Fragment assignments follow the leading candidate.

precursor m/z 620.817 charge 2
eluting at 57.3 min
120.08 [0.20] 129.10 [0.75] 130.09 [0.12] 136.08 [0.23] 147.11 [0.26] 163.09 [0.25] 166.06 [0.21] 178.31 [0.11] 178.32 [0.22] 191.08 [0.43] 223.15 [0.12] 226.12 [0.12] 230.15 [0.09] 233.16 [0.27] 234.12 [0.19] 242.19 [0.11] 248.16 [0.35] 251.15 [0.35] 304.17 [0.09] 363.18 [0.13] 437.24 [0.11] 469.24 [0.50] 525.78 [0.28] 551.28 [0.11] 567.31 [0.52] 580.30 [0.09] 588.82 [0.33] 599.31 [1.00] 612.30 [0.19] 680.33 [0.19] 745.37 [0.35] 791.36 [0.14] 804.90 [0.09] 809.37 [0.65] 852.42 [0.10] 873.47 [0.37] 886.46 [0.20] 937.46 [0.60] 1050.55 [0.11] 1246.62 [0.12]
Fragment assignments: 147.11 [y1] | 248.16 [y2] | 551.28 [y5] | 680.33 [y6] | 809.37 [y7] | 937.46 [y8] | 469.24 [y8++] | 1050.55 [y9] | 525.78 [y9++] | 191.08 [b1] | 304.17 [b2] | 129.10 [y1-H2O] | 130.09 [y1-NH3] | 230.15 [y2-H2O] | 745.37 [y7-CH4SO] | 791.36 [y7-H2O] | 873.47 [y8-CH4SO] | 437.24 [y8-CH4SO++] | 163.09 [a1] | 588.82 [precursor-CH4SO++] | 612.30 [precursor-NH3++] | 242.19 [int. LK] | 120.08 [Imm-F]
Assignment: (carb)-FLKEEM(ox)GVTK
Confidence: fairly high
Could also be: nothing close
Mods: carbamylation on the N-terminus and oxidation on M6
Formula: C54H89N13O18S
Cleavages seen: 7 of 9
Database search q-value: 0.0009

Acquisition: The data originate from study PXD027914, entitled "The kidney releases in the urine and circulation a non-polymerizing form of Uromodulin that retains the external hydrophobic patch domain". Conditions of this sample: organism: Homo sapiens; method: Orbitrap Fusion Lumos, trypsin digest, EThcD. Peptides were generated by digestion with trypsin. Fragmentation technique: HCD.